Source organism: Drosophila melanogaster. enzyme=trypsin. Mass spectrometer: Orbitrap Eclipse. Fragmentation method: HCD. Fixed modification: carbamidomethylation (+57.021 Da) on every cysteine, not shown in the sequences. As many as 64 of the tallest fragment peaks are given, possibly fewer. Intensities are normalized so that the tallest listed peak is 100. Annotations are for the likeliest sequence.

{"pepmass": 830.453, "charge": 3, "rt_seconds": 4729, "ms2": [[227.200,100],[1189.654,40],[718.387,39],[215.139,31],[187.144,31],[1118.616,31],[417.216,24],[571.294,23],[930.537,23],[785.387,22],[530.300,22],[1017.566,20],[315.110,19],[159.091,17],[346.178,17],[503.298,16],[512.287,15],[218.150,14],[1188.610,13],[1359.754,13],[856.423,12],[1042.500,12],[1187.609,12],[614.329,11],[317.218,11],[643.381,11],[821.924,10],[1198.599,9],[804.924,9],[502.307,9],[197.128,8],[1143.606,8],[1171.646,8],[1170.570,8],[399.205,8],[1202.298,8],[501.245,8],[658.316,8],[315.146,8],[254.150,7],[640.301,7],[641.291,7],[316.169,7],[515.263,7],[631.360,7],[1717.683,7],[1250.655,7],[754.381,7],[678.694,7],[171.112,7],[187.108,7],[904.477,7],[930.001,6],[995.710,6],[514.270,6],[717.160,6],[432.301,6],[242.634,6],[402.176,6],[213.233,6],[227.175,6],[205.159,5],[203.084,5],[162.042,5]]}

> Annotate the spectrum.
y11 at 1189.654; y6 at 718.387; b2 at 215.139; a2 at 187.144; y10 at 1118.616; b4 at 417.216; y8 at 930.537; b5 at 530.300; y9 at 1017.566; W immonium at 159.091; b3 at 346.178; y4 at 503.298; b5-H2O at 512.287; y2 at 218.150; b12 isotope at 1188.610; y13 at 1359.754; b12 at 1187.609; y5-NH3 at 614.329; y3 at 317.218; b6 at 643.381; a5 at 502.307; b2-H2O at 197.128; y11-H2O at 1171.646; b12-NH3 at 1170.570; b4-H2O at 399.205; int SQWV at 501.245; int QW at 315.146; int LMA at 316.169; int LSQW at 515.263; y5 at 631.360; int LG at 171.112; int SV at 187.108; int SQW at 402.176; int IL at 227.175; int MA at 203.084

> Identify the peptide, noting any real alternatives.
TLMAILGTNSQGIATSVLSQWVAK (0.99)

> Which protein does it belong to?
Protein-lysine N-trimethyltransferase SMYD5 (Smyd5, Q9VDD0), residues 226 to 249.

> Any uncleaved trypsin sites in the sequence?
Zero missed sites.

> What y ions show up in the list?
y2, y3, y4, y5, y6, y8, y9, y10, y11 and y13.